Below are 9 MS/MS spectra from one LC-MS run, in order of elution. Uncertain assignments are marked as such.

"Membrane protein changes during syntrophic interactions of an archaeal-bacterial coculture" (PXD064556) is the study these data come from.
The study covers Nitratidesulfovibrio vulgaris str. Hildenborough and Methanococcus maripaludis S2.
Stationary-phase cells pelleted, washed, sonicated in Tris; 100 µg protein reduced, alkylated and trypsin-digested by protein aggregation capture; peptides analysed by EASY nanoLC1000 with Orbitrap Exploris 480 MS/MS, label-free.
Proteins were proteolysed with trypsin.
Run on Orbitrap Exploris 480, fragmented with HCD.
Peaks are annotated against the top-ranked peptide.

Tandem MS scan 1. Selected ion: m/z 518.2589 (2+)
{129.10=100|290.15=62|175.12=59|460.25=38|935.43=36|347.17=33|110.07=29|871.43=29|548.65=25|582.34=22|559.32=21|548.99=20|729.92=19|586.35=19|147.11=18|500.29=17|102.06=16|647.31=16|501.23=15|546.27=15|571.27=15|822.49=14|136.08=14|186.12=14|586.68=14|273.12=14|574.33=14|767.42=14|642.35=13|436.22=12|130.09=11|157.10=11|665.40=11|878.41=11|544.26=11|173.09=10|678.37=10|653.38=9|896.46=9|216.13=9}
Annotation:
* 175.12 = y1
* 290.15 = y2
* 347.17 = y3
* 460.25 = y4
* 559.32 = y5
* 878.41 = y8
* 935.43 = y9
* 157.10 = b2
* 273.12 = y2-NH3
* 871.43 = y9-CH4SO
* 129.10 = a2
* 186.12 = a3
Leading candidate: VGGDM(ox)VLGDR selected as M+1 (90%)
Chemical formula: C41H71N13O16S; Bond coverage: 7 of 9; From protein: Hydrogenase expression/formation protein related (MMP0291, Q6M0H9); Measured neutral mass: 1034.503 Da (M+1 peak)

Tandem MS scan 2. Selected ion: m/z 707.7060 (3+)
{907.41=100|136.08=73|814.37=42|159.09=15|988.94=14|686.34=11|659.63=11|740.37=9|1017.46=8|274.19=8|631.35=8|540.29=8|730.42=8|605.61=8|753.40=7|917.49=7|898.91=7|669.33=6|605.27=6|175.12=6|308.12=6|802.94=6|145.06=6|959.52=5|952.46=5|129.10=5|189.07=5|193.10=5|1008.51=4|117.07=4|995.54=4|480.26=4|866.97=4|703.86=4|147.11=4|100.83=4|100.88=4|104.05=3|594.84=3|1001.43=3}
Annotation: nothing assigned
Leading candidate: unassigned
Measured neutral mass: 2120.096 Da

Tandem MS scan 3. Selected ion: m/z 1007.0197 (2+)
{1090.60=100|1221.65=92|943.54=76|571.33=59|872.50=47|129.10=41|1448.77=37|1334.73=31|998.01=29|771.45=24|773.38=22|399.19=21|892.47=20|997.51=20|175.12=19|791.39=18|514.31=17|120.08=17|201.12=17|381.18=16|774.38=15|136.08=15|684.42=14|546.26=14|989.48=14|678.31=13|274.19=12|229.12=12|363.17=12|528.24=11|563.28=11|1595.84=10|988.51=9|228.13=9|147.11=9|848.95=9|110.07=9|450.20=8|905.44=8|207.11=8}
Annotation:
* 175.12 = y1
* 514.31 = y5
* 571.33 = y6
* 684.42 = y7
* 771.45 = y8
* 872.50 = y9
* 943.54 = y10
* 1090.60 = y11
* 1221.65 = y12
* 1334.73 = y13
* 1448.77 = y14
* 1595.84 = y15
* 848.95 = y16++
* 892.47 = y17++
* 229.12 = b2
* 678.31 = b6
* 791.39 = b7
* 399.19 = b4-H2O
* 546.26 = b5-H2O
* 773.38 = b7-H2O
* 774.38 = b7-NH3
* 201.12 = a2
* 997.51 = prec-H2O++
* 998.01 = prec-NH3++
* 228.13 = int(NL)
* 363.17 = int(TFN)
* 450.20 = int(STFN)
* 120.08 = imm. F
Leading candidate: EVSTFNLMFATSIGPGGKR selected as M+1 (99%)
Chemical formula: C89H142N24O27S; Bond coverage: 14 of 18; From protein: Glycine--tRNA ligase (glyS, Q6M0Q7); Measured neutral mass: 2012.025 Da (M+1 peak)

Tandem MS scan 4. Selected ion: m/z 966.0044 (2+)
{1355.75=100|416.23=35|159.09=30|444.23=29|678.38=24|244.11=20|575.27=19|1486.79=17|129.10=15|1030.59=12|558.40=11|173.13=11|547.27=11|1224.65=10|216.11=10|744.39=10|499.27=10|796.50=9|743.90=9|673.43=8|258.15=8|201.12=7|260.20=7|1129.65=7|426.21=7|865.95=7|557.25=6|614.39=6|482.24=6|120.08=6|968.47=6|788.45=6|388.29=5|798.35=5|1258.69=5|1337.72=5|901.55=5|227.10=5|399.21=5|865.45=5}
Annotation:
* 260.20 = y2
* 388.29 = y3
* 558.40 = y5
* 673.43 = y6
* 788.45 = y7
* 1030.59 = y9
* 1129.65 = y10
* 1258.69 = y11
* 1355.75 = y12
* 678.38 = y12++
* 1486.79 = y13
* 743.90 = y13++
* 865.45 = y15++
* 201.12 = b2
* 444.23 = b4
* 575.27 = b5
* 426.21 = b4-H2O
* 557.25 = b5-H2O
* 173.13 = a2
* 416.23 = a4
* 547.27 = a5
* 216.11 = int(GW-CO)
* 227.10 = int(PE)
* 244.11 = int(GW)
* 159.09 = imm. W
* 865.95 = y15++ isotope
Leading candidate: SLGWMPEVELDDGIKKI selected as M+1 (99%)
Chemical formula: C87H140N20O27S; Bond coverage: 11 of 16; From protein: UDP-glucose 4-epimerase related (MMP1090, Q6LYA1); Measured neutral mass: 1929.994 Da (M+1 peak)

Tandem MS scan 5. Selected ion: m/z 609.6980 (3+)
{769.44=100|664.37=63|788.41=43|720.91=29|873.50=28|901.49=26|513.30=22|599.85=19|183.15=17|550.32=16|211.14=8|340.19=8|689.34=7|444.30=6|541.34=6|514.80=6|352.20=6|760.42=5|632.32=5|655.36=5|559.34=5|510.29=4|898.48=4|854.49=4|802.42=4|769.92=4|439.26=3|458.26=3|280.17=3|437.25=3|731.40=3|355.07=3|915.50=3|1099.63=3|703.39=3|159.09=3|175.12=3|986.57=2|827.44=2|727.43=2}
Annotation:
* 175.12 = y1
* 541.34 = y5
* 727.43 = y6
* 703.39 = y12++
* 211.14 = b2
* 873.50 = b8
* 437.25 = b8++
* 986.57 = b9
* 1099.63 = b10
* 183.15 = a2
* 159.09 = imm. W
Leading candidate: IPPLHIDSIIWPVLGR selected as M+1 (60%) / none of these (40%)
Measured neutral mass: 1826.072 Da (M+1 peak)

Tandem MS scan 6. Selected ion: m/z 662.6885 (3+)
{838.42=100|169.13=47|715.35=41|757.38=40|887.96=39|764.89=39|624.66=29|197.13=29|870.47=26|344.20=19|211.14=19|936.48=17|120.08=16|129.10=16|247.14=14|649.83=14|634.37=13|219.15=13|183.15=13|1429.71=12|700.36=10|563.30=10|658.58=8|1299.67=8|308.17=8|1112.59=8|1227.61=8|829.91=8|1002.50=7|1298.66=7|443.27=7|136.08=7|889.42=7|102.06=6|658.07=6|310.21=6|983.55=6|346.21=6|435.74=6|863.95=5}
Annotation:
* 563.30 = y4
* 700.36 = y5
* 757.38 = y6
* 870.47 = y7
* 435.74 = y7++
* 983.55 = y8
* 1112.59 = y9
* 1227.61 = y10
* 1298.66 = y11
* 649.83 = y11++
* 1429.71 = y12
* 715.35 = y12++
* 764.89 = y13++
* 838.42 = y14++
* 887.96 = y15++
* 936.48 = y16++
* 624.66 = y16+++
* 211.14 = b2
* 310.21 = b3
* 1002.50 = b9
* 129.10 = y1-H2O
* 829.91 = y14-NH3++
* 183.15 = a2
* 169.13 = int(PV-CO)
* 197.13 = int(PV)
* 219.15 = int(VF-CO)
* 247.14 = int(VF)
* 308.17 = int(LGH)
* 344.20 = int(PVF)
* 346.21 = int(VFV)
* 443.27 = int(PVFV)
* 102.06 = imm. E
* 120.08 = imm. F
* 1299.67 = y11 isotope
Leading candidate: IPVFVMADEILGHMREK selected as M+1 (99%)
Chemical formula: C89H145N23O24S2; Bond coverage: 13 of 16; From protein: 2-oxoglutarate synthase subunit KorA (korA, Q6M1B3); Measured neutral mass: 1985.044 Da (M+1 peak)

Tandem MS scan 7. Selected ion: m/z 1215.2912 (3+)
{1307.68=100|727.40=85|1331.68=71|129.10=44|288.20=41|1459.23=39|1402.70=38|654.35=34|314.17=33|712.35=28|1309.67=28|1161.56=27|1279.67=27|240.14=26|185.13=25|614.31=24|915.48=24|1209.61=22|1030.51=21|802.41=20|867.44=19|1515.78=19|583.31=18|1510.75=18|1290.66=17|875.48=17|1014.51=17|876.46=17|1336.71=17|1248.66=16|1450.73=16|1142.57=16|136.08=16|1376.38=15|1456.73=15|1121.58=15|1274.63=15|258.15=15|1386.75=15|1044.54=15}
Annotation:
* 288.20 = y2
* 802.41 = y7
* 915.48 = y8
* 1030.51 = y9
* 1161.56 = y10
* 1274.63 = y11
* 1331.68 = y12
* 1402.70 = y13
* 1515.78 = y14
* 614.31 = b6
* 727.40 = b7
Leading candidate: LKEDAGIPEVDEKIMAESATLAGLMDIENVGDLR selected as M+1 (90%)
Chemical formula: C155H260N40O56S2; Bond coverage: 11 of 33; From protein: Alanine--tRNA ligase (alaS, P61710); Measured neutral mass: 3642.852 Da (M+1 peak)

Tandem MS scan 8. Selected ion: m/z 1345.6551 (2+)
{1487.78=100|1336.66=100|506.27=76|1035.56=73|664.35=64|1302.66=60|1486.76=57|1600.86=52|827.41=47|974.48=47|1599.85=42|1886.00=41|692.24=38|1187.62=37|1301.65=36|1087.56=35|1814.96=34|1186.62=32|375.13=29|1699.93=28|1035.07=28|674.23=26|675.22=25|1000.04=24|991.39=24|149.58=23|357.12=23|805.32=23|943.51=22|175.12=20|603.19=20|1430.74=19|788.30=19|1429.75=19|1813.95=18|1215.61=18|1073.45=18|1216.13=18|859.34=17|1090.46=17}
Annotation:
* 175.12 = y1
* 506.27 = y4
* 664.35 = y6
* 827.41 = y7
* 974.48 = y8
* 1087.56 = y9
* 1186.62 = y10
* 1301.65 = y11
* 1429.75 = y12
* 1486.76 = y13
* 1599.85 = y14
* 1813.95 = y16
* 1035.07 = y19++
* 375.13 = b3
* 692.24 = b6
* 805.32 = b7
* 991.39 = b9
* 1090.46 = b10
* 357.12 = b3-H2O
* 603.19 = b5-H2O
* 674.23 = b6-H2O
* 675.22 = b6-NH3
* 788.30 = b7-NH3
* 859.34 = b8-NH3
* 1336.66 = prec-NH3++
* 1187.62 = y10 isotope
* 1302.66 = y11 isotope
* 1430.74 = y12 isotope
* 1600.86 = y14 isotope
* 1814.96 = y16 isotope
Leading candidate: EMNMDALADVLGKDVLFYGTPSFR selected as M+1 (99%)
Chemical formula: C120H185N29O37S2; Bond coverage: 17 of 23; From protein: Replication protein A (rpa, Q6LYF9); Measured neutral mass: 2689.296 Da (M+1 peak)

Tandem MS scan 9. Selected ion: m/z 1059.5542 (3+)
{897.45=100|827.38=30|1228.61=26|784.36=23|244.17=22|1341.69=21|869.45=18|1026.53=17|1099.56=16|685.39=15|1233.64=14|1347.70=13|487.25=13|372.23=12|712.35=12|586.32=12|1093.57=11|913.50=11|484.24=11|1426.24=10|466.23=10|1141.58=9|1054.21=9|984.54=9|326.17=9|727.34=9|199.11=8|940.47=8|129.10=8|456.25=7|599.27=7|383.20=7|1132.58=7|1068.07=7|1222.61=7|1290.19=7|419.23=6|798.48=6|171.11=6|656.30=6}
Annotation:
* 419.23 = y4
* 199.11 = b2
* 484.24 = b5
* 599.27 = b6
* 712.35 = b7
* 129.10 = y1-H2O
* 984.54 = y9-NH3
* 466.23 = b5-H2O
* 171.11 = a2
* 456.25 = a5
Leading candidate: TPEGVDLTTEGNILYENAEKLLENISNAK selected as M+1 (50%) / none of these (50%)
Measured neutral mass: 3175.641 Da (M+1 peak)